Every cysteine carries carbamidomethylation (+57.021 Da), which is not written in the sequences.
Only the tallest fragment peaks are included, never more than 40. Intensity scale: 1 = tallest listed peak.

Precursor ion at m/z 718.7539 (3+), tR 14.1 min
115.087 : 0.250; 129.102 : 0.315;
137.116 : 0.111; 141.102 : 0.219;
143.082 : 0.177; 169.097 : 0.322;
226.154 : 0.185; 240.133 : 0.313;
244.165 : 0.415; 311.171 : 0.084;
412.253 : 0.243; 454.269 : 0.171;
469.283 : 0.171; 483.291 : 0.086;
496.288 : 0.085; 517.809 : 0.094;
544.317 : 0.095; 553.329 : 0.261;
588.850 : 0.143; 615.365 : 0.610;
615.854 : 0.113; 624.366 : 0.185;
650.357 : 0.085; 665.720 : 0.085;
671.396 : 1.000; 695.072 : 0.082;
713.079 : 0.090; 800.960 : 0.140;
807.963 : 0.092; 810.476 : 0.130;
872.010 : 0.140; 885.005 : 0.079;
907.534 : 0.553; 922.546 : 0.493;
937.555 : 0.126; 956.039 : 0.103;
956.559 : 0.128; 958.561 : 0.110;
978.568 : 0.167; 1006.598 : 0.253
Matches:
1. AAPAPKAQKGQKAPAQKAPAPK [good, 90%]
Modified residues: none; Theoretical neutral mass: 2153.2433 Da; Precursor mass error: -1.6 ppm; Matched intensity: 81%; Bonds covered: 10 of 21; Taxon: Homo sapiens
Assigned peaks: {"y2 +PK": 244.165, "y4 +PA": 412.253, "y5 +A": 483.291, "y8 +AQK": 810.476, "y9 +P": 907.534, "y9(2+)": 454.269, "y10 +A": 978.568, "y18(2+)": 922.546, "y20(2+) +PA": 1006.598, "y20(3+)": 671.396, "y21(3+) +A": 695.072, "b2 +AA": 143.082, "b3 +P": 240.133, "b4 +A": 311.171, "b12(2+)": 588.850, "b13(2+) +A": 624.366, "b18(2+)": 872.010, "b20(2+) +PA": 956.039, "y1-18": 129.102, "y2-18": 226.154, "b13-18(2+)": 615.365, "b13-17(2+)": 615.854, "a2": 115.087, "parent-17(3+)": 713.079, "int(AP-28)": 141.102, "int(AP)": 169.097, "int(PAQKA)": 496.288}

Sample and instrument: Taxon: Homo sapiens. Sample details: material: cell lysate; method: SILAC, Q Exactive; silac pair: MCF-10A vs MCF-7. The peptides result from digestion with trypsin. Precursor fragmentation: HCD.